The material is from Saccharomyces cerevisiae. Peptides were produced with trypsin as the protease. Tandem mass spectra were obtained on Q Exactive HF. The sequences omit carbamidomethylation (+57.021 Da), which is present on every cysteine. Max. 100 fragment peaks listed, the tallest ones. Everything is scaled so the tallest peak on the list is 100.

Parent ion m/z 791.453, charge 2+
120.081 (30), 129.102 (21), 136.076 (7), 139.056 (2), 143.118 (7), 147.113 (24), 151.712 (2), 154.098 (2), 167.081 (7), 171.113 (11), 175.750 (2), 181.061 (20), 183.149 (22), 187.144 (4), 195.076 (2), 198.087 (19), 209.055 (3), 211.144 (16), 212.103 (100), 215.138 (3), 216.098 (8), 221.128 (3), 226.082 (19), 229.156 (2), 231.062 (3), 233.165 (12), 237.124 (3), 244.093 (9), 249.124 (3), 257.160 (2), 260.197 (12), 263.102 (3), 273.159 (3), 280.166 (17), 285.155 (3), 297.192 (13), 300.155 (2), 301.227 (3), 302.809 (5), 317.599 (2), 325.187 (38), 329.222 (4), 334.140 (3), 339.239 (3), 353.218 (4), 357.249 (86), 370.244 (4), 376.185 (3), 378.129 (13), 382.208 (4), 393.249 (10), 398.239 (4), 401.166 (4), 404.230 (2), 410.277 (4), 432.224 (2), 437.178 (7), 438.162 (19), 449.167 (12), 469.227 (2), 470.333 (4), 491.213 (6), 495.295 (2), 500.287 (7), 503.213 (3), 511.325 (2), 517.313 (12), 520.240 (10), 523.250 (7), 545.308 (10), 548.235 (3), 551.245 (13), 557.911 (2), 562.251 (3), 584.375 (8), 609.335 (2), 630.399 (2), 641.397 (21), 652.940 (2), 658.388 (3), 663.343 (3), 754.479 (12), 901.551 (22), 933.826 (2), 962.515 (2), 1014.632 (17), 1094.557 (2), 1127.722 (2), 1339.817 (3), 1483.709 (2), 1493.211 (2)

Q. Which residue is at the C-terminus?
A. K, lysine.

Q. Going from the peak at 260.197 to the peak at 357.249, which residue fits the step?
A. It works out to 97.052, which fits proline (P) (residue mass 97.053).

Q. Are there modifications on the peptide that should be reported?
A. No modifications to list.

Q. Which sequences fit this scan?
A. QDPNIIFLGGGLPLK
Reliability: firm, 99%
Alternative assignments: none

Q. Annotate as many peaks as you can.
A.
120.081,F immonium
129.102,y1-H2O
147.113,y1
216.098,a2
226.082,b2-H2O
244.093,b2
260.197,y2
285.155,LGGG internal
325.187,PNI internal
339.239,y3-H2O
357.249,y3
437.178,b4-H2O
438.162,b4-NH3
470.333,y4
551.245,b5-NH3
584.375,y6
641.397,y7
663.343,b6-H2O
754.479,y8
901.551,y9
1014.632,y10
1094.557,b11-H2O
1127.722,y11

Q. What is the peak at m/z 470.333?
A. m/z 470.333: y4, the last 4 residues (LPLK), charge 1+.